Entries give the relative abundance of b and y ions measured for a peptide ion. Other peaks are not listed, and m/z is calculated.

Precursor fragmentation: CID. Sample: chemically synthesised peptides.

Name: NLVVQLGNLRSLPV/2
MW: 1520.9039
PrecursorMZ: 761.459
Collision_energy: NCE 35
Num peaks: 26
215.139 31 y2
228.134 5 b2
327.203 26 b3
328.223 14 y3
415.255 5 y4
426.271 10 b4
428.256 2 y8++
554.330 29 b5
571.356 36 y5
597.851 33 b11++
647.896 10 y12++
654.393 93 b12++
667.414 29 b6
684.440 12 y6
704.438 17 y13++
724.435 10 b7
798.483 12 y7
838.478 5 b8
855.505 40 y8
951.562 19 b9
968.589 12 y9
1096.647 12 y10
1107.663 17 b10
1194.695 5 b11
1195.716 29 y11
1307.779 100 b12

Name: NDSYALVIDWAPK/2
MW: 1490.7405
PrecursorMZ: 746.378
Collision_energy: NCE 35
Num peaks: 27
230.077 6 b2
244.166 22 y2
315.203 30 y3
317.109 4 b3
365.200 1 y6++
471.276 1 y8++
480.173 4 b4
501.282 24 y4
506.795 3 y9++
551.210 20 b5
588.327 2 y10++
616.309 58 y5
631.843 4 y11++
664.294 34 b6
689.356 8 y12++
729.393 100 y6
763.362 32 b7
828.461 77 y7
876.446 30 b8
941.545 55 y8
991.473 21 b9
1012.583 52 y9
1175.646 18 y10
1177.552 49 b10
1248.589 65 b11
1262.678 16 y11
1345.642 4 b12

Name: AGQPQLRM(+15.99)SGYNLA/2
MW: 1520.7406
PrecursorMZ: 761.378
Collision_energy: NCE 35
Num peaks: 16
317.182 1 y3
595.320 3 b6
603.290 3 b11++
624.299 4 y6
633.319 15 y11++
660.312 23 b12++
697.348 4 y12++
716.854 100 b13++
725.859 2 y13++
898.456 3 b8
927.435 4 y8
985.488 4 b9
1040.519 2 y9
1042.510 3 b10
1205.573 16 b11
1265.631 6 y11

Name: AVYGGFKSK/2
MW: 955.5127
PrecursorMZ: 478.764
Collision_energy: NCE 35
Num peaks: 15
171.113 8 b2
234.145 3 y2
334.176 2 b3
362.240 1 y3
391.198 2 b4
393.711 100 y7++
443.245 8 y8++
448.219 1 b5
509.308 2 y4
566.330 9 y5
595.287 2 b6
623.351 29 y6
723.382 1 b7
786.414 51 y7
810.414 2 b8

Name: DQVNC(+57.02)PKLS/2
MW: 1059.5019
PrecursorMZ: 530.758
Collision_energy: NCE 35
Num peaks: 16
219.134 4 y2
244.093 25 b2
343.161 11 b3
409.215 4 y7++
421.695 7 b7++
444.282 29 y4
457.204 11 b4
473.245 57 y8++
478.237 100 b8++
604.312 11 y5
617.235 21 b5
714.288 4 b6
718.355 32 y6
817.424 32 y7
842.383 14 b7
955.467 4 b8

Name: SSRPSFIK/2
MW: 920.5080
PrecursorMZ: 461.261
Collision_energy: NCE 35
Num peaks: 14
147.113 18 y1
175.071 1 b2
260.197 8 y2
331.172 12 b3
374.229 16 y6++
388.208 6 b7++
407.265 2 y3
417.745 2 y7++
428.225 1 b4
515.257 3 b5
591.350 16 y5
662.326 55 b6
747.451 21 y6
775.410 100 b7

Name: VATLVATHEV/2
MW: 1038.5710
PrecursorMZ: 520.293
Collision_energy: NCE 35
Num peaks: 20
171.113 8 b2
247.129 17 y2
272.160 21 b3
384.188 33 y3
385.245 33 b4
397.232 12 b8++
435.240 17 y8++
461.753 96 b9++
470.759 42 y9++
484.313 71 b5
485.235 62 y4
555.350 38 b6
556.273 100 y5
655.341 83 y6
656.398 42 b7
768.425 25 y7
793.457 50 b8
869.473 42 y8
922.499 29 b9
940.510 4 y9